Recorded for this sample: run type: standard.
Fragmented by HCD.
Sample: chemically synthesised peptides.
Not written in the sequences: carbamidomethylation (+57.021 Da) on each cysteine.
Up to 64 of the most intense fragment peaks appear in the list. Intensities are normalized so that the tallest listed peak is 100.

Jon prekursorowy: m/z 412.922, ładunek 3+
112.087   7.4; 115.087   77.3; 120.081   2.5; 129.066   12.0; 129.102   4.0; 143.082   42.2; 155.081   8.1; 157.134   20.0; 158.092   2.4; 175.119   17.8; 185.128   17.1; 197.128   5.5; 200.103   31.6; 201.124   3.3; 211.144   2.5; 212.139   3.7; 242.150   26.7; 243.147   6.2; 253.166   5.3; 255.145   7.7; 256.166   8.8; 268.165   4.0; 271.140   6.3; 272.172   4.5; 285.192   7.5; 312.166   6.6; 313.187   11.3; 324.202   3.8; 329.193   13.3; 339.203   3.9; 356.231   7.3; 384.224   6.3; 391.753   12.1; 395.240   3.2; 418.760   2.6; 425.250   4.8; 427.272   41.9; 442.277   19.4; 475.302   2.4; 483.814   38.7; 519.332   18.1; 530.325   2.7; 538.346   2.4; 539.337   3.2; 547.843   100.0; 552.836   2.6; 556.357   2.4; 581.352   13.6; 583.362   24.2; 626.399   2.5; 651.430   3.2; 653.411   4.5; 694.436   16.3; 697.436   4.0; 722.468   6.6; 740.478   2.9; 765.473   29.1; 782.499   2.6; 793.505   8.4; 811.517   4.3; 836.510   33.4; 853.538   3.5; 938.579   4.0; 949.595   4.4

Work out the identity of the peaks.
112.087 imm. R-NH3, 115.087 a2+, 129.066 AG internal, 143.082 b2+, 155.081 GP internal, 157.134 AL-CO internal, 158.092 y1-NH3+, 175.119 y1+, 185.128 AL internal, 200.103 b3+, 242.150 GAL internal, 243.147 a4+, 255.145 y2-NH3+, 256.166 ALA internal, 268.165 LGP internal, 271.140 b4+, 272.172 y2+, 312.166 y3-NH3+, 313.187 AGAL internal, 329.193 y3+, 356.231 y6++, 384.224 b5+, 391.753 y7++, 418.760 y8-NH3++, 425.250 y4-NH3+, 427.272 y8++, 442.277 y4+, 475.302 y9-NH3++, 483.814 y9++, 519.332 y10++, 547.843 y11++, 581.352 y5-NH3+, 583.362 y12++, 694.436 y6-NH3+, 765.473 y7-NH3+, 782.499 y7+, 836.510 y8-NH3+, 853.538 y8+, 949.595 y9-NH3+

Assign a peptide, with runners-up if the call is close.
AAGALAALRLGPR (prob. 0.99)

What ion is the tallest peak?
The peak at m/z 547.843 is the ion y11++, which here means the last 11 residues (GALAALRLGPR), charge 2+.

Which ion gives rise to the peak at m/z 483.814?
What appears at m/z 483.814 is y9++, namely the last 9 residues (LAALRLGPR), charge 2+.

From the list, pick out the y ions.
y1, y2, y3, y4, y6, y7, y8, y9, y10, y11 and y12.